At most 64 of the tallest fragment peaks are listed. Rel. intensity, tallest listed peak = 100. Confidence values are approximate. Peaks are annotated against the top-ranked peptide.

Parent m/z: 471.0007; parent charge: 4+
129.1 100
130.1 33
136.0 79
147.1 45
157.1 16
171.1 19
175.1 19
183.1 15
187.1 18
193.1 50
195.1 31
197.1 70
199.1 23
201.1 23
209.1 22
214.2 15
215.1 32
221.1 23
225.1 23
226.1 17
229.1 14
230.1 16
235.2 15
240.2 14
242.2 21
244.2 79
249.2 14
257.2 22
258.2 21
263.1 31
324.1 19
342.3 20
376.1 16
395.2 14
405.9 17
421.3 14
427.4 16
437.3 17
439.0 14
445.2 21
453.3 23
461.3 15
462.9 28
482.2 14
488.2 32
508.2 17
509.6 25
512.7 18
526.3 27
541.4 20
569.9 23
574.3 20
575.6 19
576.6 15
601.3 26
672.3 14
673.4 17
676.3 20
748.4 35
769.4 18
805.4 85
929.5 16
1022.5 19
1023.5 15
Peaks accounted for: 147.1 -> y1; 445.2 -> y4; 574.3 -> y5; 673.4 -> y6; 405.9 -> y7²⁺; 1022.5 -> y9; 129.1 -> y1-H2O; 257.2 -> y2-H2O; 427.4 -> y4-H2O; 225.1 -> b2-H2O; 453.3 -> b4-H2O; 215.1 -> a2; 1023.5 -> y9+i
Matches:
1) EIIDM[Oxidation]IKPDHVEGIQK	almost certain, 99%
Modified residues: oxidation on M5
Elemental formula: C82H137N21O27S
Calculated monoisotopic mass: 1879.9713 Da
Explained intensity: 22%
Taxon: Mus musculus

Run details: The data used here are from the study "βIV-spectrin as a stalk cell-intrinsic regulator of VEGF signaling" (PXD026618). Species of origin: Mus musculus. Acquisition was done on Orbitrap Fusion Lumos. Fragment tolerance: 0.5 m/z.